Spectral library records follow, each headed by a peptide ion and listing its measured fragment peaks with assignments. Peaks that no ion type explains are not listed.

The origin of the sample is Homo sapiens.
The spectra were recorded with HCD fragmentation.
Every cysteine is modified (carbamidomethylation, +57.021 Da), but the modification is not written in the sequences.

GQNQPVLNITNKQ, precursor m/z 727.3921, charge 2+
101.071:12 [Q immonium]
129.066:14 [y1-H2O]
147.076:15 [y1]
158.092:7 [a2]
169.060:30 [b2-NH3]
169.133:9 [internal-PV-CO]
186.087:100 [b2]
197.128:11 [internal-PV]
216.097:10 [internal-TN]
226.118:14 [internal-QP]
228.134:13 [internal-LN]
243.108:47 [internal-QN]
243.143:13 [internal-NK]
275.171:22 [y2]
282.118:7 [b3-H2O]
283.103:25 [b3-NH3]
300.129:38 [b3]
311.172:7 [internal-NIT-H2O]
325.187:8 [internal-QPV]
329.182:7 [internal-NIT]
344.192:12 [internal-TNK]
389.214:16 [y3]
411.161:16 [b4-NH3]
424.254:25 [internal-PVLN]
428.189:15 [b4]
473.234:10 [y4-NH3]
490.263:30 [y4]
537.339:18 [internal-PVLNI]
603.346:14 [y5]
638.386:8 [internal-PVLNIT]
700.366:9 [y6-NH3]
717.387:24 [y6]
830.472:26 [y7]
929.549:9 [y8]
1009.570:20 [y9-NH3]
1026.593:95 [y9]
1137.617:9 [y10-NH3]
Match probability: 0.99

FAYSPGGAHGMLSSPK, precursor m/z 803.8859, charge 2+
120.081:45 [F immonium]
129.103:8 [y1-H2O]
136.076:61 [Y immonium]
191.118:31 [a2]
219.113:37 [b2]
244.166:43 [y2]
251.103:14 [internal-YS]
331.196:7 [y3]
382.176:10 [b3]
492.755:8 [y10^2]
569.786:100 [y12^2]
613.299:15 [y13^2]
694.836:12 [y14^2]
719.374:32 [y7]
721.350:11 [y15-H2O^2]
856.432:25 [y8]
1138.571:83 [y12]
1225.610:16 [y13]
Match probability: 0.99

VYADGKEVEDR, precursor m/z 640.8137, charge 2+
136.077:55 [Y immonium]
175.121:39 [y1]
235.146:89 [a2]
263.141:51 [b2]
290.149:12 [y2]
334.180:11 [b3]
416.717:34 [y7^2]
474.230:16 [y8^2]
509.747:47 [y9^2]
518.263:12 [y4]
591.281:66 [y10^2]
647.310:28 [y5]
775.404:12 [y6]
832.425:57 [y7]
947.455:44 [y8]
1018.493:100 [y9]
Match probability: 0.99

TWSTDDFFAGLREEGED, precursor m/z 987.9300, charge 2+
120.082:7 [F immonium]
129.067:19 [internal-AG]
159.079:4 [internal-EG-CO]
159.093:20 [W immonium]
187.073:21 [internal-EG]
245.079:7 [y2-H2O]
260.142:75 [a2]
270.125:5 [b2-H2O]
288.137:98 [b2]
375.172:8 [b3]
419.145:4 [internal-STDD]
458.207:6 [b4-H2O]
591.252:4 [b5]
688.263:5 [b6-H2O]
706.274:6 [b6]
734.300:77 [y6]
835.329:16 [b7-H2O]
847.377:9 [y7]
904.409:100 [y8]
975.448:80 [y9]
982.414:6 [b8-H2O]
1122.523:61 [y10]
1269.596:30 [y11]
1384.623:20 [y12]
1499.667:7 [y13]
1687.737:33 [y15]
Match probability: 0.99